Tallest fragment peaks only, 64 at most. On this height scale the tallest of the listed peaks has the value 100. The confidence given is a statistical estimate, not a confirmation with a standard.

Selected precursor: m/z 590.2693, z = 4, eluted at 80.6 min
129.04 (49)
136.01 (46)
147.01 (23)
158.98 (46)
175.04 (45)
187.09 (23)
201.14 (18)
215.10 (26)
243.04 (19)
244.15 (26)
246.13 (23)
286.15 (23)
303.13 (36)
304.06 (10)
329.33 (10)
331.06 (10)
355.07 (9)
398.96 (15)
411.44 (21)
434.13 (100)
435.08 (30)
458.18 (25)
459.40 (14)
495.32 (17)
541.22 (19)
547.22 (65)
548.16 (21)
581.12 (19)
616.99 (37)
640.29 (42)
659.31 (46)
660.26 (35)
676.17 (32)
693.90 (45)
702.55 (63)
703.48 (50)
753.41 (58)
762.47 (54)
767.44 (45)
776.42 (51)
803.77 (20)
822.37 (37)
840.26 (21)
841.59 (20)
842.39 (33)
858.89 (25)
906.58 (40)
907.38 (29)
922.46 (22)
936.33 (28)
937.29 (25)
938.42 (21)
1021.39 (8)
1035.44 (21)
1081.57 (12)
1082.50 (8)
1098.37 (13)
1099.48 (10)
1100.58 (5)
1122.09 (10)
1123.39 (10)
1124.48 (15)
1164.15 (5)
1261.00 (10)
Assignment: GEWQRGFFDHGSFMEIMQR, probability 0.99
Mods: none
Formula: C105H148N30O29S2
Monoisotopic mass: 2357.0470 Da
Precursor mass error: +0.5 ppm
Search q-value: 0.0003
Source protein: acetyl-CoA carboxylase (LOC108715603, A0A1L8HZX3)
Residues: 2027-2045
Measured neutral mass: 2357.048 Da
Peak assignments: 434.13 = y3, 547.22 = y4, 702.55 = b12(2+), 776.42 = b13(2+), 659.31 = b11(2+), 158.98 = imm. W, 693.90 = b12-H2O(2+), 175.04 = y1, 906.58 = b15(2+), 303.13 = y2, 676.17 = y5 or y11(2+), 435.08 = y3 M+1, 936.33 = y7-H2O, 187.09 = b2, 286.15 = y2-NH3, 548.16 = y4 M+1, 1098.37 = y9, 1123.39 = b9, 329.33 = b5(2+), 1099.48 = y9 M+1, 355.07 = b3-H2O

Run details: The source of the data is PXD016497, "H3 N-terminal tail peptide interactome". The sample was sourced from Xenopus laevis. Recorded for this sample: material: egg extract; extract: biotinylated H3.3 N-terminal tail peptide pull-down, streptavidin beads. Enzymatic digestion was performed using trypsin. MS instrument: Orbitrap Fusion | fragmentation: HCD. Fragment m/z values are accurate only to about 0.5.